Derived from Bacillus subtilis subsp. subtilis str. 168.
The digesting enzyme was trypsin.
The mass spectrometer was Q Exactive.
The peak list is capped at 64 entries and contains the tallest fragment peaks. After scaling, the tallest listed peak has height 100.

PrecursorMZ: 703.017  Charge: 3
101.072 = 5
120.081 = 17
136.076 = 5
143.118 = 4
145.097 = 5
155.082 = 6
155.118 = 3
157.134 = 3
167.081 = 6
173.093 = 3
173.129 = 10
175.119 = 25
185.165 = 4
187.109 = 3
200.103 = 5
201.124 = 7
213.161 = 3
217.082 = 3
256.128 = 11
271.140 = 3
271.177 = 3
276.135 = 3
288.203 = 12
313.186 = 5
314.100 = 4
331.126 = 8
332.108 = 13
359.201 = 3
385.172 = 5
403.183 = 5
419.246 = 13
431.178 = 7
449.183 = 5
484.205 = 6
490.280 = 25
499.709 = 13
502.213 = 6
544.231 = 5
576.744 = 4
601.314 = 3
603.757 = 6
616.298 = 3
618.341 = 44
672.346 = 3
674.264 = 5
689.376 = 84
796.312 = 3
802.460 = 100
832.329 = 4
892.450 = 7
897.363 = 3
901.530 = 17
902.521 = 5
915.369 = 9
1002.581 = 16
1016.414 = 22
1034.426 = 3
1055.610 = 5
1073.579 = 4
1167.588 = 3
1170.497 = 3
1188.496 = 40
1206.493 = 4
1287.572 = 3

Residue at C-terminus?
R = arginine.

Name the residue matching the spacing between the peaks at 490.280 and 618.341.
The step is 128.061; glutamine (Q) has residue mass 128.059 and matches it.

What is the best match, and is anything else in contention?
TN[Deamidated]DVAGDGTTTATVLAQAMIR, 98%

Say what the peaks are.
101.072 = imm(Q); 145.097 = internal TA-CO; 155.082 = internal TA-H2O; 173.093 = internal TA; 173.129 = internal TV-CO; 175.119 = y_1; 185.165 = internal VL-CO; 200.103 = internal AQ; 201.124 = internal TV; 213.161 = internal VL; 217.082 = b_2; 271.140 = internal AQA; 271.177 = y_2-NH3; 288.203 = y_2; 313.186 = internal LAQ; 314.100 = b_3-H2O; 331.126 = internal GDGT; 332.108 = b_3; 403.183 = a_4; 419.246 = y_3; 431.178 = b_4; 484.205 = b_5-H2O; 490.280 = y_4; 502.213 = b_5; 601.314 = y_5-NH3; 618.341 = y_5; 672.346 = y_6-NH3; 674.264 = b_7; 689.376 = y_6; 802.460 = y_7; 832.329 = b_9; 901.530 = y_8; 915.369 = b_10-H2O; 1002.581 = y_9; 1016.414 = b_11-H2O; 1034.426 = b_11; 1055.610 = y_10-H2O; 1188.496 = b_13-H2O; 1287.572 = b_14-H2O

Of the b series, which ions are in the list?
b2, b3, b4, b5, b7, b9 and b11.